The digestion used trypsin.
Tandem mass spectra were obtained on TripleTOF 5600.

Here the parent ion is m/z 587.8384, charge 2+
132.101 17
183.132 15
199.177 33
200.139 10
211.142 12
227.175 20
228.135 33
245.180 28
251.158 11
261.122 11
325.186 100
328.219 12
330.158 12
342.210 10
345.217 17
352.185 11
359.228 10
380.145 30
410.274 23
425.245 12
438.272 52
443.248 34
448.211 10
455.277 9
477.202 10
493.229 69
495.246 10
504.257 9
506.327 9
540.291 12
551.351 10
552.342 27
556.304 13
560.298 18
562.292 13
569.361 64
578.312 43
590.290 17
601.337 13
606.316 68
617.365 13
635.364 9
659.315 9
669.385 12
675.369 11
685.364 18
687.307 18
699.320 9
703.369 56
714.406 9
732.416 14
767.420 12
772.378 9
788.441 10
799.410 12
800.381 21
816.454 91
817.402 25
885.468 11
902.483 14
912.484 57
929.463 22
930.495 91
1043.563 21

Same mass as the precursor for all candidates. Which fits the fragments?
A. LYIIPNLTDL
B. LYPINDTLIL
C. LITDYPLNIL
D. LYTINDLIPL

Answer: C
Ion matches (b and y): 3 for A, 5 for B, 12 for C and 2 for D.

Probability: 99%
Marked peaks: 325.186 (int PLN) | 816.454 (b7) | 930.495 (b8) | 493.229 (int ITDY) | 606.316 (b5) | 569.361 (y5) | 912.484 (b8-H2O) | 703.369 (b6) | 438.272 (int PLNI) | 578.312 (a5) | 443.248 (b4) | 199.177 (a2) | 228.135 (int LN) | 380.145 (int TDY) | 552.342 (y5-NH3) | 1043.563 (b9) | 227.175 (b2) | 685.364 (b6-H2O) | 132.101 (y1) | 732.416 (y6) | 425.245 (b4-H2O) | 211.142 (int PL) | 328.219 (b3) | 261.122 (int YP) | 675.369 (a6) | 200.139 (int LN-CO) | 359.228 (y3)